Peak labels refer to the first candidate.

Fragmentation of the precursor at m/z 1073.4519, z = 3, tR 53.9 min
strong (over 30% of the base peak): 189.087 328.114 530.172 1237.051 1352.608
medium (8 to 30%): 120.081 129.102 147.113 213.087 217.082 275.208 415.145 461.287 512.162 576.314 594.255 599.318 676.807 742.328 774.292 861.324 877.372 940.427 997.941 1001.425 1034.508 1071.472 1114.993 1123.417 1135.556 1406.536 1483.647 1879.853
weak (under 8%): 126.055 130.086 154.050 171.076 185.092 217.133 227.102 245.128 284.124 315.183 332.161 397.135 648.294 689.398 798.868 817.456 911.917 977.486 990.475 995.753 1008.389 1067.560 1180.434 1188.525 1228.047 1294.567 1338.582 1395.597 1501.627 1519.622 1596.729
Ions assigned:
m/z 147.113: y(1) +K
m/z 275.208: y(2) +K
m/z 461.287: y(3) +W
m/z 576.314: y(4) +D
m/z 689.398: y(5) +I
m/z 817.456: y(6) +Q
m/z 977.486: y(7) +C(+57.02)
m/z 1034.508: y(8) +G
m/z 1135.556: y(9) +T
m/z 648.294: y(10)^2+ +C(+57.02)
m/z 1352.608: y(11) +G
m/z 676.807: y(11)^2+
m/z 1483.647: y(12) +M
m/z 742.328: y(12)^2+
m/z 1596.729: y(13) +I
m/z 798.868: y(13)^2+
m/z 911.917: y(15)^2+ +PE
m/z 1879.853: y(16) +G
m/z 940.427: y(16)^2+
m/z 997.941: y(17)^2+ +D
m/z 1071.472: y(18)^2+ +F
m/z 1114.993: y(19)^2+ +S
m/z 1188.525: y(20)^2+ +F
m/z 1237.051: y(21)^2+ +P
m/z 1294.567: y(22)^2+ +D
m/z 1395.597: y(24)^2+ +DS
m/z 1501.627: y(26)^2+ +PD
m/z 1001.425: y(26)^3+
m/z 217.082: b(2) +SE
m/z 129.102: y(1)-H2O
m/z 130.086: y(1)-NH3
m/z 1228.047: y(21)-H2O^2+
m/z 189.087: a(2)
m/z 185.092: internal-PD-CO
m/z 213.087: internal-PD
m/z 217.133: internal-PF-CO
m/z 227.102: internal-EP
m/z 245.128: internal-PF
m/z 284.124: internal-GPE
m/z 315.183: internal-WK
m/z 328.114: internal-PDD
m/z 332.161: internal-PFS
m/z 415.145: internal-PDDS
m/z 530.172: internal-PDDSD
m/z 594.255: internal-PFSFD
m/z 120.081: Imm-F
Top candidate: SEPDDSDPFSFDGPEIMGC(+57.02)TGC(+57.02)QIDWKK
How sure: secure, 99%
Alternative assignments: none found
Modifications: carbamidomethylation on C19 and carbamidomethylation on C22; Chemical formula: C137H200N34O50S3; Share of listed intensity explained: 82%; Bond coverage: 23 of 27; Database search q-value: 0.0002; Neutral mass: 3217.334 Da; Order not fixed by the main ion series: S1-E2, P3-D4, D5-S6, P14-E15

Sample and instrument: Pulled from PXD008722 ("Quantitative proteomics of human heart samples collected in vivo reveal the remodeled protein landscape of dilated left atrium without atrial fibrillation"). Biological source: Homo sapiens. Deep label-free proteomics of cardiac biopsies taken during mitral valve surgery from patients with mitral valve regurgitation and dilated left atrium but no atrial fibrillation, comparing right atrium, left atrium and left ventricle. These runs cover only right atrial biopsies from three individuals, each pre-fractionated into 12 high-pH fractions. The sample: material: right atrium biopsy; clinical group: mitral valve regurgitation; fraction: 11. Digestion protease: trypsin. MS instrument: Q Exactive | fragmentation: HCD.